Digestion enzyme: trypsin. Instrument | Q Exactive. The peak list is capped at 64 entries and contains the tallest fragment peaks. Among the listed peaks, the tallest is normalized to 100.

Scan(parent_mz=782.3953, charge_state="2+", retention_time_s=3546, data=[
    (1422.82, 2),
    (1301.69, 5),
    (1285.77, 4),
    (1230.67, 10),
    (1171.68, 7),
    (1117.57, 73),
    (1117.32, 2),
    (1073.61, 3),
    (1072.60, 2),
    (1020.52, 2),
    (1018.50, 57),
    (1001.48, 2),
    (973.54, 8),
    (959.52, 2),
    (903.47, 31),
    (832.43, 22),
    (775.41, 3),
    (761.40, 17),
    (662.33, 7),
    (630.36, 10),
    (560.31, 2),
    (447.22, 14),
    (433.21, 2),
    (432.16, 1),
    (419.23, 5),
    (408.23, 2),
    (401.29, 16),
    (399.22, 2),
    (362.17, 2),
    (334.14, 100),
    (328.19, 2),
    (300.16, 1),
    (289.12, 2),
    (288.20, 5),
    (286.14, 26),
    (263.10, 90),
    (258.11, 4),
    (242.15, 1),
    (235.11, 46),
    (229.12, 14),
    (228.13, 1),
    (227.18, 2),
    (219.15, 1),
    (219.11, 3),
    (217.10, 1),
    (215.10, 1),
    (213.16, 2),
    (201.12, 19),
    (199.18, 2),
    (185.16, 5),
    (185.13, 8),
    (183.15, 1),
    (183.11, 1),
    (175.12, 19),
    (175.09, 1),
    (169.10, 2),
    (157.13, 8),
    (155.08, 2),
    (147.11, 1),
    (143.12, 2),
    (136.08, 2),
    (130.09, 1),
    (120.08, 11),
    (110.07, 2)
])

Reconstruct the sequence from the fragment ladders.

The neutral mass is 1562.776 Da for the 2+ precursor at m/z 782.3953.

Here is the y series, read from the C-terminus and starting from water plus a proton (19.018):
y1 175.12: +156.10 = R
y2 288.20: +113.08 = L/I
y3 401.29: +113.09 = L/I
y5 630.36: +229.07 = a gap consistent with D + N
y6 761.40: +131.04 = M
y7 832.43: +71.03 = A
y8 903.47: +71.04 = A
y9 1018.50: +115.03 = D
y10 1117.57: +99.07 = V
y12 1301.69: +184.12 = a gap consistent with A + L/I
Intact peptide (MH+) less the final y ion: 262.09 = a gap consistent with D + F, or M + M

b ladder from the N-terminus, baseline proton = 1.007:
b2 263.10: +262.09 = a gap consistent with D + F, or M + M
b3 334.14: +71.04 = A
b4 447.22: +113.08 = L/I

Result: [262.09 Da]ALVDAAM[229.07 Da]LLR, incomplete where a mass is shown. Mass does not tell L from I, so L stands for either.

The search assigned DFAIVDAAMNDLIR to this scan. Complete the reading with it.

262.09: DF, 262.095 by calculation
229.07: ND, 229.070 by calculation
Whole peptide: calculated 1562.776 Da, measured 1562.776.

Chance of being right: 0.99
Peak identities: 120.08 [Imm-F]; 157.13 [internal AI-CO]; 175.12 [y1]; 185.13 [internal AI]; 185.16 [internal IV-CO]; 199.18 [internal LI-CO]; 201.12 [internal DL-CO]; 213.16 [internal IV]; 215.10 [internal VD]; 219.11 [internal FA]; 227.18 [internal LI]; 229.12 [internal DL]; 235.11 [a2]; 258.11 [internal DAA]; 263.10 [b2]; 286.14 [internal VDA]; 288.20 [y2]; 328.19 [internal IVD]; 334.14 [b3]; 399.22 [internal AIVD]; 401.29 [y3]; 419.23 [a4]; 432.16 [internal AMND]; 447.22 [b4]; 630.36 [y5]; 761.40 [y6]; 832.43 [y7]; 903.47 [y8]; 1018.50 [y9]; 1117.57 [y10]; 1301.69 [y12]